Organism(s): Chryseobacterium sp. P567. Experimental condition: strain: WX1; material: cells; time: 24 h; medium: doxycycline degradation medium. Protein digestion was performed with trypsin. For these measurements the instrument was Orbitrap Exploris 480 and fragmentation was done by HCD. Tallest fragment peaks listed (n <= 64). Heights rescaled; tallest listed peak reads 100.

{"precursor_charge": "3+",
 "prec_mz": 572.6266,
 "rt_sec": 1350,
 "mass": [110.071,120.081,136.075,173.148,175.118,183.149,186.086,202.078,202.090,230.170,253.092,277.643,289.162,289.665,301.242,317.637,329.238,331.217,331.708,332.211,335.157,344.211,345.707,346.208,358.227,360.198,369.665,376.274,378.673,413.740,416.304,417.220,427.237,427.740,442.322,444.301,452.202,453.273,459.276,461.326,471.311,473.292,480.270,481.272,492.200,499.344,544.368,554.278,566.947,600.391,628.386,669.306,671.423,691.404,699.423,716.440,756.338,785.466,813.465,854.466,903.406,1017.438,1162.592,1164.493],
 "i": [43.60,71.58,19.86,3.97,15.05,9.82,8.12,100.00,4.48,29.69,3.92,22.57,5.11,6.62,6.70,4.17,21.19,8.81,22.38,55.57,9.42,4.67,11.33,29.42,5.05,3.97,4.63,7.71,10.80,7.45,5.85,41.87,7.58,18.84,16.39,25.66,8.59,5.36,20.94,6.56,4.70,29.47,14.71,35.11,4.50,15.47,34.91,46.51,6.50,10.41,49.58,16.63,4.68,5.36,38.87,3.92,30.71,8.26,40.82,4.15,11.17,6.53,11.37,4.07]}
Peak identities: 120.081 = imm F, 628.386 = b4, 554.278 = y5, 110.071 = imm H, 417.220 = y4, 813.465 = b6, 699.423 = b5, 756.338 = y7, 230.170 = whole tag, 277.643 = y5^2, 329.238 = b1, 669.306 = y6, 442.322 = b2, 499.344 = b3, 175.118 = y1, 1162.592 = b9, 903.406 = y8, 378.673 = y7^2, 600.391 = a4, 335.157 = y6^2, 452.202 = y8^2, 785.466 = a6, 186.086 = internal-AN, 301.242 = a1, 566.947 = precursor-NH3^3, 289.162 = y2, 369.665 = y7-H2O^2, 360.198 = y3, 253.092 = internal-DH
Possible peptides:
1) (+229.16)-VIGEANFSDHGANR [99%]
PTMs: a TMT 6/10/11-plex tag on the N-terminus; Mass error: -0.6 ppm; Share of listed intensity explained: 53%; Cleavages seen: 13 of 13; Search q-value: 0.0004; Observed mass: 1714.858 Da; Cleavage: one end was not made by the enzyme